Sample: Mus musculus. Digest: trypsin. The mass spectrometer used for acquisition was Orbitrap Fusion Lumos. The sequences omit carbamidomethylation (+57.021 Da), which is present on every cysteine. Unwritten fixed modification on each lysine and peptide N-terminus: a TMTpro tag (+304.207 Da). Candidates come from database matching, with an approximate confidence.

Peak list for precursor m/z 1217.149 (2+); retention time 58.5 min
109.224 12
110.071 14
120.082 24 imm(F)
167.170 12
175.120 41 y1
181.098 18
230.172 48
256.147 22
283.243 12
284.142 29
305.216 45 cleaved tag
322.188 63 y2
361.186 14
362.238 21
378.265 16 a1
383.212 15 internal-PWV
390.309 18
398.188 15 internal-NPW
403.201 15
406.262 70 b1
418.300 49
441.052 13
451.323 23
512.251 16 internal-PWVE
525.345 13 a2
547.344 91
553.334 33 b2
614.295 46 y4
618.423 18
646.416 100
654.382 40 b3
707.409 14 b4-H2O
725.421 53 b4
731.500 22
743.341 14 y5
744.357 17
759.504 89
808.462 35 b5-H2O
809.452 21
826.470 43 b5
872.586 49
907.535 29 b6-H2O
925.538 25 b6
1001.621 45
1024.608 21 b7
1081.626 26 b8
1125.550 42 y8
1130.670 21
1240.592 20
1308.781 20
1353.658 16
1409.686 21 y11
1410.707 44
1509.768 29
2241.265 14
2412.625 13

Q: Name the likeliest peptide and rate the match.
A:
1. TFTATVVGLNPWVEYEFR 0.99

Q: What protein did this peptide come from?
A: Contactin-4 (Cntn4, Q69Z26), residues 656 to 673.

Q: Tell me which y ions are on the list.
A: y1, y2, y4, y5, y8 and y11.

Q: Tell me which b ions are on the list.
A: b1, b2, b3, b4, b5, b6, b7 and b8.

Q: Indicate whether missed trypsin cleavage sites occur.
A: Zero.